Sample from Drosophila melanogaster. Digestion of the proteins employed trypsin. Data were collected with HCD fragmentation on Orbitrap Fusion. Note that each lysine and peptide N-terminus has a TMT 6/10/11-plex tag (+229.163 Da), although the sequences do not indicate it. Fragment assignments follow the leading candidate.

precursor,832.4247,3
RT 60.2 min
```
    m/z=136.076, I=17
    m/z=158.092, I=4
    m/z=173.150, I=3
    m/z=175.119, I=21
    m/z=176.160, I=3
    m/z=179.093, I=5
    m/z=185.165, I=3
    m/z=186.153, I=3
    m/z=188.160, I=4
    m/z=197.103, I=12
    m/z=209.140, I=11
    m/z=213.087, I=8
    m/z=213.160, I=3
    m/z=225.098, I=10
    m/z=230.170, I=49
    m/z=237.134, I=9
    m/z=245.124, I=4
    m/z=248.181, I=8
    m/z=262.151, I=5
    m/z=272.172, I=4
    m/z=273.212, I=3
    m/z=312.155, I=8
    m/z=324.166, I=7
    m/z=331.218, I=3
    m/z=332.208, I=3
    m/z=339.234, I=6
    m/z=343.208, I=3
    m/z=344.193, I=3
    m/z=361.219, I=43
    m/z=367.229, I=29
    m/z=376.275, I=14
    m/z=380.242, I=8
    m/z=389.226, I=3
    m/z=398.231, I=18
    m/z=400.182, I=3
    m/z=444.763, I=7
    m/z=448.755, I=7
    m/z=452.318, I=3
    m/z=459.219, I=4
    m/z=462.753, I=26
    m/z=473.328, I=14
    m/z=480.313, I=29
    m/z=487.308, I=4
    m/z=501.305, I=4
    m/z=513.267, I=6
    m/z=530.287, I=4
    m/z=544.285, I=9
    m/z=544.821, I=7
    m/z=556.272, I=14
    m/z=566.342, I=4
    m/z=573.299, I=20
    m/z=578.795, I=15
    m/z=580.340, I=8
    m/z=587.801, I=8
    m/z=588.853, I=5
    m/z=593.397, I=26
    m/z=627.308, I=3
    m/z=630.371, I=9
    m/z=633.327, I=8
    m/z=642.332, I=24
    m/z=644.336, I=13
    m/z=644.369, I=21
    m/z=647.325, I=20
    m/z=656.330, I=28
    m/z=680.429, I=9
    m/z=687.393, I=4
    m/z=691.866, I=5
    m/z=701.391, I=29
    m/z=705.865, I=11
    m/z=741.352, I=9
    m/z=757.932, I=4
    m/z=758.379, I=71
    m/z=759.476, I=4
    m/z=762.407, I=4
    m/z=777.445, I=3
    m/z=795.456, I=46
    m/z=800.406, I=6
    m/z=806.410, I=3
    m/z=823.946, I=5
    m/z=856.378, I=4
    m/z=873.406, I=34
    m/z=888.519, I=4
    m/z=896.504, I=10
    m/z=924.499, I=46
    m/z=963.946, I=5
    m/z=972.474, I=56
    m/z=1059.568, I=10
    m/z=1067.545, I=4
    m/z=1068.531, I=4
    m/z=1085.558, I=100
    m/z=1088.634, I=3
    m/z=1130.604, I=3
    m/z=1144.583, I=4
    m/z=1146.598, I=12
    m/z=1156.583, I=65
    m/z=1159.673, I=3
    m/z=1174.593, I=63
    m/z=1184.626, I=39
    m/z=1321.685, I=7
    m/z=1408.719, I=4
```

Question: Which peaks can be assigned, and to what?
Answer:
175.119  y1 +R
262.151  y2 +S
361.219  y3 +V
573.299  y5 +PD
644.336  y6 +A
758.379  y7 +N
873.406  y8 +D
972.474  y9 +V
1085.558  y10 +I
1184.626  y11 +V
1321.685  y12 +H
1408.719  y13 +S
367.229  b1 +H
480.313  b2 +L
593.397  b3 +L
680.429  b4 +S
795.456  b5 +D
398.231  b5^2
924.499  b6 +E
462.753  b6^2
544.285  b7^2 +Y
1174.593  b8 +S
587.801  b8^2
656.330  b9^2 +H
705.865  b10^2 +V
762.407  b11^2 +I
158.092  y1-17
245.124  y2-17
343.208  y3-18
344.193  y3-17
459.219  y4-17
556.272  y5-17
627.308  y6-17
741.352  y7-17
856.378  y8-17
1067.545  y10-18
1068.531  y10-17
777.445  b5-18
389.226  b5-18^2
1156.583  b8-18
578.795  b8-18^2
647.325  b9-18^2
339.234  a1
452.318  a2
896.504  a6
1146.598  a8
185.165  int. VI-28
197.103  int. SH-28
209.140  int. HV-28
213.087  int. PD
213.160  int. VI
225.098  int. SH
237.134  int. HV
312.155  int. PDV
324.166  int. SHV
400.182  int. VDNA
136.076  imm(Y)
230.170  intact tag

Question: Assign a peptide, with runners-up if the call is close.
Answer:
- HLLSDEYSHVIVDNAPDVSR: 0.90